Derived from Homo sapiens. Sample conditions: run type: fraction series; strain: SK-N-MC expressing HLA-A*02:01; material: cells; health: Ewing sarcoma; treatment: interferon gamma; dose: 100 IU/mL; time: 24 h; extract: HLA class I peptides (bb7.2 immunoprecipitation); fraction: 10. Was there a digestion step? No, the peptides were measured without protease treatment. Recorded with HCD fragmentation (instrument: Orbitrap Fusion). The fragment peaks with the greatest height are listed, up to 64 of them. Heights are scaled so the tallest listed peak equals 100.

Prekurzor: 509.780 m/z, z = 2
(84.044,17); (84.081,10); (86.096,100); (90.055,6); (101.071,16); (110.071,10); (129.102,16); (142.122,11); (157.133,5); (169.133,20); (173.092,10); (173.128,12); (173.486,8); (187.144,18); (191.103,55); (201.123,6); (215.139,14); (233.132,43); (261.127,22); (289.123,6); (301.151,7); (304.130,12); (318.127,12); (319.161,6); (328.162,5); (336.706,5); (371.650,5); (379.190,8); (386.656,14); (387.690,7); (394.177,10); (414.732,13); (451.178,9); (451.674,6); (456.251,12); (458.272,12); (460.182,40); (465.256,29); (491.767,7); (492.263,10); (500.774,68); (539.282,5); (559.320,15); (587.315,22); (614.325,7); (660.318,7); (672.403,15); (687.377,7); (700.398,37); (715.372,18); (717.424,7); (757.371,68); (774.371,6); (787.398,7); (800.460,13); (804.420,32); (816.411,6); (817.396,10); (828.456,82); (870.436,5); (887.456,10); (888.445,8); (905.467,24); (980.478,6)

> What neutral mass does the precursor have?
1017.545 Da, obtained as 2 × (m/z − 1.00728).

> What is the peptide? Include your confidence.
ITSREIQTA (0.99)

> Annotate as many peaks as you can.
84.044 (immonium E-H2O), 86.096 (immonium L/I), 90.055 (y1), 101.071 (immonium Q), 173.092 (y2-H2O), 187.144 (a2), 191.103 (y2), 215.139 (b2), 301.151 (y3-H2O), 319.161 (y3), 414.732 (b7(2+)), 456.251 (b8-H2O(2+)), 458.272 (b4), 465.256 (b8(2+)), 500.774 (precursor-H2O(2+)), 559.320 (a5), 587.315 (b5), 672.403 (a6), 700.398 (b6), 787.398 (y7-NH3), 800.460 (a7), 804.420 (y7), 828.456 (b7), 887.456 (y8-H2O), 888.445 (y8-NH3), 905.467 (y8)